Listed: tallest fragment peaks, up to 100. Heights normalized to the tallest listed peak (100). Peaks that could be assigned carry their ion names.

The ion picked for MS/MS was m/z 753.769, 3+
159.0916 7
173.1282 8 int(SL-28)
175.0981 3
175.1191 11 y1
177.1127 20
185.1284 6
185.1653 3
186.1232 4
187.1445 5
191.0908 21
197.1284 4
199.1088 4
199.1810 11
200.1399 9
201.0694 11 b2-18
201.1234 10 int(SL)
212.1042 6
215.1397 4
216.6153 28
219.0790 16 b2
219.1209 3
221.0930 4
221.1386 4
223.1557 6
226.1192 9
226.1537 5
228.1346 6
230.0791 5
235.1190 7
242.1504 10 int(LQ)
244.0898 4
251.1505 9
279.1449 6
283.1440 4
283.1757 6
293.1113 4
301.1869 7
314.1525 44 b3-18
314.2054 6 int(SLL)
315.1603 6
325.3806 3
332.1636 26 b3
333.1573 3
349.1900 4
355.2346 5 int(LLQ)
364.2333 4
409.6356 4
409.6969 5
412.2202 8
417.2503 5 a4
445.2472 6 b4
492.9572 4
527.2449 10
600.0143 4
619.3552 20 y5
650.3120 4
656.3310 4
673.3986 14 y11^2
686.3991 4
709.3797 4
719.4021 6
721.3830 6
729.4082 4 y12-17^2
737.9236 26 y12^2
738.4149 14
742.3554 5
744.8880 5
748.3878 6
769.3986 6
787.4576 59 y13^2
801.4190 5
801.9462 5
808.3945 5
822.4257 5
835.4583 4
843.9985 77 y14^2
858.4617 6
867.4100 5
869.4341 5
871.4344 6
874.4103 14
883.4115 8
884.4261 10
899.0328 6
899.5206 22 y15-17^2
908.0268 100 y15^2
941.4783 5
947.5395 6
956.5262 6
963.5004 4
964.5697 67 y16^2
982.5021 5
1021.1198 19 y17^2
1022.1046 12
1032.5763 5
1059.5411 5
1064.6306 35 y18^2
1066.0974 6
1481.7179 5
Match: MSLLQLVEILRSKEPAYIR [99%]
Calculated monoisotopic mass: 2258.2821 Da
Species: Mus musculus
Neutral mass: 2258.285 Da
Residues whose order the peaks leave open: I9-E14, P15-I18

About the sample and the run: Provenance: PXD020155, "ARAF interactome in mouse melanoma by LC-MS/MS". Organism: Mus musculus. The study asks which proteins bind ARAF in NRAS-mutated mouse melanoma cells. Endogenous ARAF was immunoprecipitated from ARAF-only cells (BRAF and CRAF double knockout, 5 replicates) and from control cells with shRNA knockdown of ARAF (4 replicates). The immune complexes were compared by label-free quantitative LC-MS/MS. The sample: strain: NRAS-mutated mouse melanoma cells; material: cultured melanoma cells; medium: HAM F-12 with 10% fetal bovine serum; extract: anti-ARAF immunoprecipitation, on-bead tryptic digest. Cleavage enzyme: trypsin. Acquisition: HCD on Q Exactive HF-X.